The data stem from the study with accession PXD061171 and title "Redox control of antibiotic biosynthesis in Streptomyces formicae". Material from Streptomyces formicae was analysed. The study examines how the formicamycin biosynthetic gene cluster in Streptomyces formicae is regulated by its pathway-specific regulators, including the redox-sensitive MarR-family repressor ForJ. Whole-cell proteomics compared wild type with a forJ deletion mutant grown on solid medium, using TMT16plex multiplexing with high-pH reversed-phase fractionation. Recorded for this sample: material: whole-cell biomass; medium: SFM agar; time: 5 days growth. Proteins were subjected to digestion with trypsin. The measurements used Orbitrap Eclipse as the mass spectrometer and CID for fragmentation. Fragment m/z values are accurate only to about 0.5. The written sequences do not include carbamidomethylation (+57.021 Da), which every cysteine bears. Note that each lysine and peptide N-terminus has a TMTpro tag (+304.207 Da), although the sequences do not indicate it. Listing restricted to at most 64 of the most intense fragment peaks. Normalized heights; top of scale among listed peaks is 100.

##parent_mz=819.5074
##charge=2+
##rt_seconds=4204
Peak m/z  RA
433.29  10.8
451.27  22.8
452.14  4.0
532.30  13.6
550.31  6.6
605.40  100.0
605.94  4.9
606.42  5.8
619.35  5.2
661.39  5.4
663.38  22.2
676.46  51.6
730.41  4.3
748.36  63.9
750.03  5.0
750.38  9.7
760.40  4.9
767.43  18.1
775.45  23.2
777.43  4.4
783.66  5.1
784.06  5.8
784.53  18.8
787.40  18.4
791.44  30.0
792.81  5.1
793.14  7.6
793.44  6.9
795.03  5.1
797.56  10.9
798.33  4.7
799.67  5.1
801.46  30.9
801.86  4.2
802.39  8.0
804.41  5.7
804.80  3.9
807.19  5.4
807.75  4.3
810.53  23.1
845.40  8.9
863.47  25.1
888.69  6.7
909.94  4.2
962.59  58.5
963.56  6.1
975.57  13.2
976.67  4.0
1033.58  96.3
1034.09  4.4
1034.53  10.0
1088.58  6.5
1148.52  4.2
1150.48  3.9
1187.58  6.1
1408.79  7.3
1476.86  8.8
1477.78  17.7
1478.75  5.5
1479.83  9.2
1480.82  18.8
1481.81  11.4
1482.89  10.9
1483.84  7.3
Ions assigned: 451.27: y1 | 605.40: y3 | 676.46: y4 | 775.45: y5 | 888.69: y6 | 975.57: y7 | 1088.58: y8 | 550.31: b3 | 663.38: b4 | 750.38: b5 | 863.47: b6 | 962.59: b7 | 1033.58: b8 | 1187.58: b10 | 433.29: y1-H2O | 532.30: b3-H2O | 845.40: b6-H2O | 810.53: prec-H2O 2+ | 452.14: y1 13C | 963.56: b7 13C | 976.67: y7 13C
Candidate sequences:
  GSTLSLVAPGK (prob. 99%)
Mods: only the fixed ones
Error: -0.4 ppm
Backbone bonds with an ion: 7 of 10
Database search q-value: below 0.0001
From protein: Secreted protein (KY5_3197c, A0A291Q9R2)
Location: 388-398
Measured neutral mass: 1637.000 Da
Order not fixed by the main ion series: G1-T3, P9-G10